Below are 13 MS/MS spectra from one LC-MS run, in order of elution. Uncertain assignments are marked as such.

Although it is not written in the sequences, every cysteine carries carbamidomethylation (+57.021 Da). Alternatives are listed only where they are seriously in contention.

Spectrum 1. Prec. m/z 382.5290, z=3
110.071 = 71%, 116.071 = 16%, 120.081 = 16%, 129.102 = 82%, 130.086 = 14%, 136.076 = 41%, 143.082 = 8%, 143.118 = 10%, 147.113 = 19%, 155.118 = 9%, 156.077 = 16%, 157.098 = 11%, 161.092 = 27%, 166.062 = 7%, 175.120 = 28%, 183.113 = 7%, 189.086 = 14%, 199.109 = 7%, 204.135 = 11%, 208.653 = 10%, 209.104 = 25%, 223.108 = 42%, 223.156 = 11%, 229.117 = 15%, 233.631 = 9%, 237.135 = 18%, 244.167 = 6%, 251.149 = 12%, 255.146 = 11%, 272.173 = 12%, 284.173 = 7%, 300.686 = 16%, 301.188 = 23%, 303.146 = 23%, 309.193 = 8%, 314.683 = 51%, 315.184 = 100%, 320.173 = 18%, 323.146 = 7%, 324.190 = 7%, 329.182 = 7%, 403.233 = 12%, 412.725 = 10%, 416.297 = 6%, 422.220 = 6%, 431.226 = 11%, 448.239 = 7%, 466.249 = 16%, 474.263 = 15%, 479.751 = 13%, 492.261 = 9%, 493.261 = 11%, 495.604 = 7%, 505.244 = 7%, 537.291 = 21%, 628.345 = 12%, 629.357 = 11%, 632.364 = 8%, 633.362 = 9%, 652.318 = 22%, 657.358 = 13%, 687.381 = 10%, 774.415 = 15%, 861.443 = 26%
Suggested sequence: SYAHNVAAQGK [strong, 95%]
Formula: C49H76N16O16
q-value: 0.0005
Specificity: one end was not made by the enzyme
Stretches of unproven order: S1-Y2, N5-V6, A8-Q9
Peaks accounted for: 110.071 [imm H], 129.102 [y1-H2O], 130.086 [y1-NH3], 136.076 [imm Y], 147.113 [y1], 204.135 [y2], 223.108 [a2], 323.146 [int AHN], 403.233 [y4], 412.725 [y8++], 422.220 [int AHNV], 448.239 [y9++], 474.263 [y5], 687.381 [y7]

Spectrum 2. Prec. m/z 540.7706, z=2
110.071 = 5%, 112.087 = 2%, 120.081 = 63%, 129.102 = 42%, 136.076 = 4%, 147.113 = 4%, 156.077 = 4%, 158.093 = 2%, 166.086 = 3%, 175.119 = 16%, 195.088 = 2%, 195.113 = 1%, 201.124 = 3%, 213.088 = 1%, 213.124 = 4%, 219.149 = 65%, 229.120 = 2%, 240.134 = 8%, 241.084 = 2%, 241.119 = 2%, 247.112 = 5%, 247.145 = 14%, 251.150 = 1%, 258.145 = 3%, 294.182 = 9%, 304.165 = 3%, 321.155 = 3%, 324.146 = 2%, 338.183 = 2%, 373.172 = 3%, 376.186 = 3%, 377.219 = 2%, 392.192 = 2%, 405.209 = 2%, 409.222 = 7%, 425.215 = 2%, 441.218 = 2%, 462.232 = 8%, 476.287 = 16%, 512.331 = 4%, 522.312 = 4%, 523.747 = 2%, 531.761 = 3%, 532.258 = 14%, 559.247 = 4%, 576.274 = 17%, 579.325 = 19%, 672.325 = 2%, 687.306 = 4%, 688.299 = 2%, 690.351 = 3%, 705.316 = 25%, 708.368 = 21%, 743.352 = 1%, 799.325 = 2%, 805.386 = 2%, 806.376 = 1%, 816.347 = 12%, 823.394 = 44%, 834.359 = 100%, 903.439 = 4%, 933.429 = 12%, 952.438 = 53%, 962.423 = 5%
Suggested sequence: KEDEGIAYR [very strong, 99%]
Formula: C46H73N13O17
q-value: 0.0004
Specificity: one end was not made by the enzyme
Stretches of unproven order: G5-I6
Peaks accounted for: 112.087 [imm R-NH3], 136.076 [imm Y], 158.093 [y1-NH3], 175.119 [y1], 240.134 [b2-H2O], 241.119 [b2-NH3], 258.145 [b2], 321.155 [y2-NH3], 338.183 [y2], 373.172 [b3], 392.192 [y3-NH3], 409.222 [y3], 531.761 [precursor-H2O++], 532.258 [precursor-NH3++], 579.325 [y5], 672.325 [b6], 690.351 [y6-H2O], 708.368 [y6], 743.352 [b7], 805.386 [y7-H2O], 806.376 [y7-NH3], 823.394 [y7], 952.438 [y8]

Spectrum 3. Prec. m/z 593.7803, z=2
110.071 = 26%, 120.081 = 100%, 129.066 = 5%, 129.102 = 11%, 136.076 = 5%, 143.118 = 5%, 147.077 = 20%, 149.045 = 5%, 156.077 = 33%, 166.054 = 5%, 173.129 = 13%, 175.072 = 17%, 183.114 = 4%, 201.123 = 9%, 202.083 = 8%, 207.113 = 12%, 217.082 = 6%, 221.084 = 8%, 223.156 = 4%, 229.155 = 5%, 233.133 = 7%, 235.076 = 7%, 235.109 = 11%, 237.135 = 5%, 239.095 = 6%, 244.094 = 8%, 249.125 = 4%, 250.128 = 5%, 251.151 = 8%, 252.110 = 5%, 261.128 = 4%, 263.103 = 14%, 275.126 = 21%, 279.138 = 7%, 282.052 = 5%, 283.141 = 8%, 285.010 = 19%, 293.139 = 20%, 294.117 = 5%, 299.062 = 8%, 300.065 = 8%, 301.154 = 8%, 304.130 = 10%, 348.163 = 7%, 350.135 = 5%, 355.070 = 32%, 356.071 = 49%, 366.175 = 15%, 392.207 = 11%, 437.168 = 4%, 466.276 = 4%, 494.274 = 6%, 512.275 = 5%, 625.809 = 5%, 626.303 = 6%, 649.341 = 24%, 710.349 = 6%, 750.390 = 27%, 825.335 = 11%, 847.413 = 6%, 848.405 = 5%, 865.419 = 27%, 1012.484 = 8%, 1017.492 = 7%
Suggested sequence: SSFDTGSIVHH [very strong, 99%]
Formula: C51H75N15O18
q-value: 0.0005
Protein match: chitinase (chia.1, Q7ZVF1)
Residues: 232-242
Specificity: one end was not made by the enzyme
Stretches of unproven order: G6-I8
Peaks accounted for: 110.071 [imm H], 120.081 [imm F], 147.077 [a2], 156.077 [y1], 173.129 [int SI-CO], 175.072 [b2], 183.114 [int SI-H2O], 201.123 [int SI], 207.113 [int SF-CO], 217.082 [int DT], 235.109 [int SF], 237.135 [int VH], 263.103 [int FD], 275.126 [y2-H2O], 293.139 [y2], 304.130 [b3-H2O], 350.135 [int SFD], 392.207 [y3], 437.168 [b4], 649.341 [y6], 750.390 [y7], 847.413 [y8-H2O], 865.419 [y8], 1012.484 [y9]

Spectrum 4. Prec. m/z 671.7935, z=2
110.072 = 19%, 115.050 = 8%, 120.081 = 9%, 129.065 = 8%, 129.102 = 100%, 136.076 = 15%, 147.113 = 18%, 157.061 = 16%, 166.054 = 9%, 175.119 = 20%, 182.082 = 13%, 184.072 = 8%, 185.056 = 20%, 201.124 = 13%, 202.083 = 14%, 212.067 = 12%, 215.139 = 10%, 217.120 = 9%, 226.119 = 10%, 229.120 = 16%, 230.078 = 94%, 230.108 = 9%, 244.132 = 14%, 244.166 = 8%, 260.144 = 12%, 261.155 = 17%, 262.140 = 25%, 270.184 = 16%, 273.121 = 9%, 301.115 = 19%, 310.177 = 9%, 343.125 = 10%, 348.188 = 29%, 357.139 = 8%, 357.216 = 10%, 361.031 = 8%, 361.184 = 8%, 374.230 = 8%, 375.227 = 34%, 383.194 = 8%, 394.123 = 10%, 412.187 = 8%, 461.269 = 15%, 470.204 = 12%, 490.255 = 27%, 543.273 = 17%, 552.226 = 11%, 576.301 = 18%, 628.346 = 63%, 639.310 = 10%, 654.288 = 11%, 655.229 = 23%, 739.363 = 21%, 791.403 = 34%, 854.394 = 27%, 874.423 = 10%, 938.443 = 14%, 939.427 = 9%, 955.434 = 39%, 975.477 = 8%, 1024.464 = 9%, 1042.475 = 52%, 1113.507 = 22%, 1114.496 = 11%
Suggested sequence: NN(deam)ASTDYDLSNK [weak, 60%] or N(deam)NASTDYDLSNK [very weak, 35%]
Same sequence; the site is what is uncertain.
Protein match: Large ribosomal subunit protein uL3 (rpl3, Q6Q418)
Residues: 301-312
Peaks accounted for for the first candidate: 129.102 [y1-H2O], 136.076 [imm Y], 147.113 [y1], 202.083 [a2], 212.067 [b2-H2O], 230.078 [b2], 244.132 [y2-NH3], 261.155 [y2], 273.121 [a3], 301.115 [b3], 348.188 [y3], 361.184 [y6-H2O++], 394.123 [int DYD], 461.269 [y4], 576.301 [y5], 739.363 [y6], 854.394 [y7], 955.434 [y8], 1024.464 [y9-H2O], 1042.475 [y9], 1113.507 [y10]

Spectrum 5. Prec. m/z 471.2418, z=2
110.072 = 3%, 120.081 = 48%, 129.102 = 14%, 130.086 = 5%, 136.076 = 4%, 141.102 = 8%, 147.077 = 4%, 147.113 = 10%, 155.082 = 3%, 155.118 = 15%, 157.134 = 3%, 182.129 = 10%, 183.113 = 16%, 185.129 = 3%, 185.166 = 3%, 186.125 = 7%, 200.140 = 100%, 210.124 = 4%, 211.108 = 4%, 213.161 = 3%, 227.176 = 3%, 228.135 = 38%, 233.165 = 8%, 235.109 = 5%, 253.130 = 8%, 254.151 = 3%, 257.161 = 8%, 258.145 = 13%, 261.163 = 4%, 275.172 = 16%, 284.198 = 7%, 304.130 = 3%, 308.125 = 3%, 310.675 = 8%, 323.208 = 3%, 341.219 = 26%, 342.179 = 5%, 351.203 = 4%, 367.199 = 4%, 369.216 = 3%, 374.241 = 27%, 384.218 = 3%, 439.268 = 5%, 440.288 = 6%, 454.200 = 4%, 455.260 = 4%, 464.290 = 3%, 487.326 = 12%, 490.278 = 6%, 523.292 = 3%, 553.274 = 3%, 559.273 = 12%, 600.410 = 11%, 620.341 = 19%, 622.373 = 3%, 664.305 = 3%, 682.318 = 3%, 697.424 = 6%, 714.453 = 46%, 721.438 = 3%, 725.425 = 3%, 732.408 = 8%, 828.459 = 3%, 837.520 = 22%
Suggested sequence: SSFPGVGKY [very weak, 30%] or anything else [moderate, 70%]
Peaks accounted for: 120.081 [imm F], 136.076 [imm Y], 147.077 [a2], 304.130 [b3-H2O], 310.675 [y6++], 367.199 [y3], 523.292 [y5], 620.341 [y6]

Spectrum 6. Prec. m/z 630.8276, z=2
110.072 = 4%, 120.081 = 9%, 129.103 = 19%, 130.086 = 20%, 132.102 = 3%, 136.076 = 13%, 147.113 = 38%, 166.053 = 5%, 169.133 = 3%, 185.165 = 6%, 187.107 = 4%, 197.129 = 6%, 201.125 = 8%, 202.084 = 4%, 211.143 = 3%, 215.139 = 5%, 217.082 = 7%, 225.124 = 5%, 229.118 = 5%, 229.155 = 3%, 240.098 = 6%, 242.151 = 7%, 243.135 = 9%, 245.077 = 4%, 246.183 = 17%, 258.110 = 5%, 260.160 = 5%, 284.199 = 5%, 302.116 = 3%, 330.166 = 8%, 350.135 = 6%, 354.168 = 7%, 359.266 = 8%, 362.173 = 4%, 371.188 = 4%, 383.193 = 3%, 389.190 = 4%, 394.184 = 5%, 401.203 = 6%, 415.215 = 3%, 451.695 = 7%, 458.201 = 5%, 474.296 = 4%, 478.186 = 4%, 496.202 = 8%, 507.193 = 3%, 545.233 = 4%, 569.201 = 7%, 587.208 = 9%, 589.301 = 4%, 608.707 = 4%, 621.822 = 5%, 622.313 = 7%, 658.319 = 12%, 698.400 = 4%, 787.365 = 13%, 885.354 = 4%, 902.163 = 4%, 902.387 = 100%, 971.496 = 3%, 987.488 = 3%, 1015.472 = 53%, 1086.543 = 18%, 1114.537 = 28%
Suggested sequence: RDGESLEDLVK [very strong, 99%]
Formula: C52H89N15O21
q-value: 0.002
Protein match: Plastin-2 (lcp1, Q6P698)
Residues: 251-261
Specificity: one end was not made by the enzyme
Stretches of unproven order: R1-E4
Peaks accounted for: 129.103 [y1-H2O], 130.086 [y1-NH3], 147.113 [y1], 201.125 [int SL], 215.139 [int LE-CO], 217.082 [int ES], 225.124 [int LE-H2O], 229.118 [int DL], 229.155 [y2-NH3], 243.135 [int LE], 245.077 [int ED], 246.183 [y2], 330.166 [int ESL], 359.266 [y3], 394.184 [b7++], 451.695 [b8++], 458.201 [b4], 474.296 [y4], 545.233 [b5], 621.822 [precursor-H2O++], 622.313 [precursor-NH3++], 658.319 [b6], 787.365 [b7], 885.354 [b8-NH3], 902.387 [b8], 1015.472 [b9], 1086.543 [y10-H2O], 1114.537 [b10]

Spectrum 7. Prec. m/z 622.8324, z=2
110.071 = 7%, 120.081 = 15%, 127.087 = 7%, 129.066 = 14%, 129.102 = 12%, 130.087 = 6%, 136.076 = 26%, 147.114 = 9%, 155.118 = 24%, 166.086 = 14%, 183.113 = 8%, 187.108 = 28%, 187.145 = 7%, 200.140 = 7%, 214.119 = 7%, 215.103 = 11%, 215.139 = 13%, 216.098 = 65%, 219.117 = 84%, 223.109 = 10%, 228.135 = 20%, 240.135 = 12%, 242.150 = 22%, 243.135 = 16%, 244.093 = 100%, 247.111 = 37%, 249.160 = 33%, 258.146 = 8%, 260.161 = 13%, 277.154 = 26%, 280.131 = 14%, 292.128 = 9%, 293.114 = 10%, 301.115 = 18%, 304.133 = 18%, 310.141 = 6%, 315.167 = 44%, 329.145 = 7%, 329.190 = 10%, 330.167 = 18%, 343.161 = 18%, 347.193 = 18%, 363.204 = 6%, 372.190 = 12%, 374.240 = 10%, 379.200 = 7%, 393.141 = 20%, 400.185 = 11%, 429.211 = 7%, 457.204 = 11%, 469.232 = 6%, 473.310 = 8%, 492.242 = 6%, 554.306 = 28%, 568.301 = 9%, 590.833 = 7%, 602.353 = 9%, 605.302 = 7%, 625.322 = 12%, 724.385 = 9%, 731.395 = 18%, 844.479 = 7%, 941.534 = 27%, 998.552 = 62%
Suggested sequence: M(ox)VGPIEEVVQK [very strong, 99%]
Formula: C54H93N13O18S
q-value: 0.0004
Protein match: ATP synthase subunit beta (atp5f1b, A8WGC6)
Residues: 498-508
Specificity: one end was not made by the enzyme
Stretches of unproven order: M1-V2, V9-Q10
Peaks accounted for: 129.102 [y1-H2O], 130.087 [y1-NH3], 147.114 [y1], 183.113 [b2-CH4SO], 219.117 [a2], 240.135 [b3-CH4SO], 247.111 [b2], 258.146 [y2-NH3], 304.133 [b3], 374.240 [y3], 469.232 [int PIEE], 473.310 [y4], 568.301 [int PIEEV], 590.833 [precursor-CH4SO++], 602.353 [y5], 731.395 [y6], 844.479 [y7], 941.534 [y8], 998.552 [y9]

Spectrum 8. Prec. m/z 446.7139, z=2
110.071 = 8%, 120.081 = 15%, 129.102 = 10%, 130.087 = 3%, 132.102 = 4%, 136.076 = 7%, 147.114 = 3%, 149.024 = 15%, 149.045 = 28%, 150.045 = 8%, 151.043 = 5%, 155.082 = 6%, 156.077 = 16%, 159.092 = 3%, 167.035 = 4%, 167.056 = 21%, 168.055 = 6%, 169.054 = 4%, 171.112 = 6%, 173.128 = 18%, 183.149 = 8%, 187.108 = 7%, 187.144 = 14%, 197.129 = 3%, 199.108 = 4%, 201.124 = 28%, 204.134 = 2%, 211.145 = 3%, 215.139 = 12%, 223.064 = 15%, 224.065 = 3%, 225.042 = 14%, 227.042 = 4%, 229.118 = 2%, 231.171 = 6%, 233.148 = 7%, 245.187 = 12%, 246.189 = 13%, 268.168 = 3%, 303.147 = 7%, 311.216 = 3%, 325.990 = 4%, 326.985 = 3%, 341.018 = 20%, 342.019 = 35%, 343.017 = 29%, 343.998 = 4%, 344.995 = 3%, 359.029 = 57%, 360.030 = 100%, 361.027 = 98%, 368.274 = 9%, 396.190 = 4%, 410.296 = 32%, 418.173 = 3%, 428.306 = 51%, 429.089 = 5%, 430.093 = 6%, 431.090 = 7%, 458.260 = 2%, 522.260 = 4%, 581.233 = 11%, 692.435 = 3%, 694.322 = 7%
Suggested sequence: TPLYDFH [strong, 90%]
Formula: C43H57N9O12
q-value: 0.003
Protein match: Aminomethyltransferase (amt, Q5XJA4)
Residues: 43-49
Specificity: one end was not made by the enzyme
Stretches of unproven order: none
Peaks accounted for: 110.071 [imm H], 120.081 [imm F], 136.076 [imm Y], 156.077 [y1], 171.112 [a2], 199.108 [b2], 303.147 [y2], 396.190 [y6++], 418.173 [y3], 581.233 [y4], 694.322 [y5]

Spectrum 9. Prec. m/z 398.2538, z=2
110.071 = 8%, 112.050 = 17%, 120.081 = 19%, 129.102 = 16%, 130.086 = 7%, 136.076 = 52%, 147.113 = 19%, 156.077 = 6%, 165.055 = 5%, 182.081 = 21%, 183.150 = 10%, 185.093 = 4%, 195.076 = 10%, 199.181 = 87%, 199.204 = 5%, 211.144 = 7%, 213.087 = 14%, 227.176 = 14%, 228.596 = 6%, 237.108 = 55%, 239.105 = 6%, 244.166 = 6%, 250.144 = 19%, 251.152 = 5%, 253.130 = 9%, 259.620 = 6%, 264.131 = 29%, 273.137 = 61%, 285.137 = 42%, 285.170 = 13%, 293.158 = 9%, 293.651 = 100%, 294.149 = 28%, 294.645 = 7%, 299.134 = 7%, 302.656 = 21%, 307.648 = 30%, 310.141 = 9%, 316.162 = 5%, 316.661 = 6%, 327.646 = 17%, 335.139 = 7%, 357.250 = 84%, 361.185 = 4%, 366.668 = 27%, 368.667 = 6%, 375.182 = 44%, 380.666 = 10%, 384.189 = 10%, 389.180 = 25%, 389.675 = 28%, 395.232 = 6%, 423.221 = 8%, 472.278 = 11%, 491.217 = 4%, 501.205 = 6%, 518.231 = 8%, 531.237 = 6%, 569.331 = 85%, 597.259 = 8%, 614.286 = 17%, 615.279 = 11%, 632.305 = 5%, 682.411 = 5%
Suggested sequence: LLPDPLK [very strong, 98%]
Formula: C38H66N8O10
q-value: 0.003
Protein match: Alanine--glyoxylate aminotransferase 2, mitochondrial (agxt2, Q4V8R2)
Residues: 162-168
Specificity: one end was not made by the enzyme
Stretches of unproven order: P5-L6
Peaks accounted for: 129.102 [y1-H2O], 130.086 [y1-NH3], 147.113 [y1], 199.181 [a2], 227.176 [b2], 285.170 [y5++], 310.141 [int PDP], 357.250 [y3], 423.221 [int LPDP], 472.278 [y4], 569.331 [y5], 682.411 [y6]

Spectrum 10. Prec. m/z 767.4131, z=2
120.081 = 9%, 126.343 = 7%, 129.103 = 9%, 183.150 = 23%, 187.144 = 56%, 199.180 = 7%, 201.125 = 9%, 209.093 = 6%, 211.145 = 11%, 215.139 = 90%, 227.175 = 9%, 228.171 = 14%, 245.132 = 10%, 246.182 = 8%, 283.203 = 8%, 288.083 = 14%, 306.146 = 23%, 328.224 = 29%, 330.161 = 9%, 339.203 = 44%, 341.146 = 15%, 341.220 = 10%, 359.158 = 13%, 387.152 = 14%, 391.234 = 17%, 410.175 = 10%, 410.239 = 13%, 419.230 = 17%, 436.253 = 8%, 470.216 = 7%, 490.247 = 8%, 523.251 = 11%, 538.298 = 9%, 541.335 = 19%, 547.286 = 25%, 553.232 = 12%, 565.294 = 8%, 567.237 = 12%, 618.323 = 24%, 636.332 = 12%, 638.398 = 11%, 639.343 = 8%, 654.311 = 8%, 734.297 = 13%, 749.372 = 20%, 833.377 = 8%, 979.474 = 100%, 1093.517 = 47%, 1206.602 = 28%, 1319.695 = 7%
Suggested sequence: TLILNPDQTYEVK [very strong, 99%]
Formula: C69H112N16O23
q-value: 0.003
Protein match: Calreticulin (calr3b, A0A0R4IL29)
Residues: 174-186
Specificity: one end was not made by the enzyme
Stretches of unproven order: T1-L2, P6-Q8, T9-E11, V12-K13
Peaks accounted for: 129.103 [y1-H2O], 187.144 [a2], 199.180 [int LI-CO], 215.139 [b2], 227.175 [int LI], 228.171 [y2-H2O], 246.182 [y2], 328.224 [b3], 341.146 [int PDQ], 341.220 [int ILN], 639.343 [y5], 734.297 [int PDQTYE], 979.474 [y8], 1093.517 [y9], 1206.602 [y10], 1319.695 [y11]

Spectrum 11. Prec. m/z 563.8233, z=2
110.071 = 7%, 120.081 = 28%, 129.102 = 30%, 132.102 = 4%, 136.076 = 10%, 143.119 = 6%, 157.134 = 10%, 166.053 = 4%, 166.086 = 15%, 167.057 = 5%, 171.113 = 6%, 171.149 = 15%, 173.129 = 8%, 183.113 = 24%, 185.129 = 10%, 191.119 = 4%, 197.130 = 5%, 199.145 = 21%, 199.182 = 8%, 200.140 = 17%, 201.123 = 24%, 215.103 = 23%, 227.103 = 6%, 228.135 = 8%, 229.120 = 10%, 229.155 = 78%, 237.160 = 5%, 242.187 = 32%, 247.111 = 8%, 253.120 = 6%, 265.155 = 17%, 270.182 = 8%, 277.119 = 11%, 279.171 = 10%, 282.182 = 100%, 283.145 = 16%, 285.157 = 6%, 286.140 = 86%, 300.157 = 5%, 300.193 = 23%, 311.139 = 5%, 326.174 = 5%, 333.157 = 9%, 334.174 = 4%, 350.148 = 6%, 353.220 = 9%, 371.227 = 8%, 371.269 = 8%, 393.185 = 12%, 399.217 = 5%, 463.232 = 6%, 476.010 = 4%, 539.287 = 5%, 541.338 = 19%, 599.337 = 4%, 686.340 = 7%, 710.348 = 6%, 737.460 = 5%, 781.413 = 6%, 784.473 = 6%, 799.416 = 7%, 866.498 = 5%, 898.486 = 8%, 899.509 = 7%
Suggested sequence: EGIKEEIVPL [moderate, 70%] or anything else [very weak, 30%]
Peaks accounted for: 132.102 [y1], 229.155 [y2], 300.157 [b3], 539.287 [b5-H2O], 686.340 [b6], 781.413 [b7-H2O], 799.416 [b7], 898.486 [b8]

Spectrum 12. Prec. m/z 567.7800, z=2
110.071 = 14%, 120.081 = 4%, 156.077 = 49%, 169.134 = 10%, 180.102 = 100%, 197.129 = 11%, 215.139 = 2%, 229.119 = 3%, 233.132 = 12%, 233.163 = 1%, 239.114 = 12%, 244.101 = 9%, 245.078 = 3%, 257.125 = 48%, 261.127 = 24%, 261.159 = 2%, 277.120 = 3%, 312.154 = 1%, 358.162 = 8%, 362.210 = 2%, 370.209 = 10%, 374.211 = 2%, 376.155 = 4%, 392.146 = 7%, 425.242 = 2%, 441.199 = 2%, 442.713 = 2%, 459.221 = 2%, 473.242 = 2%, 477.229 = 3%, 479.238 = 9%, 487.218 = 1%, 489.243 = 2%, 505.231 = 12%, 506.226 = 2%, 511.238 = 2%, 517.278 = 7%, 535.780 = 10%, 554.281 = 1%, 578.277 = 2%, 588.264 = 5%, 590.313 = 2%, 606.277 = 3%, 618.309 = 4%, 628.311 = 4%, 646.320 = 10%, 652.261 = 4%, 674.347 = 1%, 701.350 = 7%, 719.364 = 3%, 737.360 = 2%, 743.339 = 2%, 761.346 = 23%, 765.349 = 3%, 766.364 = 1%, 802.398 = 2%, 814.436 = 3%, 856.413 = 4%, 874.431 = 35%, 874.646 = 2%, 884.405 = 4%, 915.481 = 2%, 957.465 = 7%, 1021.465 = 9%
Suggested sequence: IM(ox)LDEFITH [very strong, 99%]
Formula: C51H79N11O16S
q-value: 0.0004
Protein match: Alcohol dehydrogenase 8a (adh8a, Q6P0S5)
Residues: 341-349
Specificity: one end was not made by the enzyme
Stretches of unproven order: none
Peaks accounted for: 110.071 [imm H], 120.081 [imm F], 156.077 [y1], 197.129 [b2-CH4SO], 215.139 [int IT], 229.119 [int LD], 233.132 [a2], 239.114 [y2-H2O], 245.078 [int DE], 257.125 [y2], 261.127 [b2], 261.159 [int FI], 277.120 [int EF], 358.162 [int LDE], 362.210 [int FIT], 370.209 [y3], 374.211 [b3], 376.155 [int M(ox)LD], 392.146 [int DEF], 425.242 [b4-CH4SO], 479.238 [y8-CH4SO++], 489.243 [b4], 505.231 [int LDEF], 511.238 [y8++], 517.278 [y4], 535.780 [precursor-CH4SO++], 554.281 [b5-CH4SO], 628.311 [y5-H2O], 646.320 [y5], 701.350 [b6-CH4SO], 743.339 [y6-H2O], 761.346 [y6], 765.349 [b6], 814.436 [b7-CH4SO], 856.413 [y7-H2O], 874.431 [y7], 915.481 [b8-CH4SO], 957.465 [y8-CH4SO], 1021.465 [y8]

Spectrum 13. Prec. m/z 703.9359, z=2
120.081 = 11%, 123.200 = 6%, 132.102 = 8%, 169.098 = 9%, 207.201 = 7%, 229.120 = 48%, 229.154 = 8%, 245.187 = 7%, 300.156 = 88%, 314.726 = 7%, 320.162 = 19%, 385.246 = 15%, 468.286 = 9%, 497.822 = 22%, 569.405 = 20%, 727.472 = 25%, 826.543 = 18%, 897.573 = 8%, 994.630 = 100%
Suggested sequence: LDALPAVGTPVIIK [very strong, 99%]
Formula: C66H115N15O18
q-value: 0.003
Specificity: one end was not made by the enzyme
Stretches of unproven order: L1-D2, G8-T9, P10-K14
Peaks accounted for: 169.098 [int PA], 229.120 [b2], 300.156 [b3], 497.822 [y10++], 569.405 [y5], 727.472 [y7], 826.543 [y8], 897.573 [y9], 994.630 [y10]

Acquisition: Species sampled: Danio rerio. Tissue lysis in NP-40 buffer, reduction/alkylation, protein aggregation capture on magnetic beads, trypsin/LysC digestion, C18 desalting; nanoLC 50 cm C18, 195 min gradient, Orbitrap Exploris 480 DDA Top15 HCD. Conditions of this sample: material: gut; genotype: wild type. Enzyme: trypsin. Tandem mass spectra were obtained on Orbitrap Exploris 480 by means of HCD fragmentation.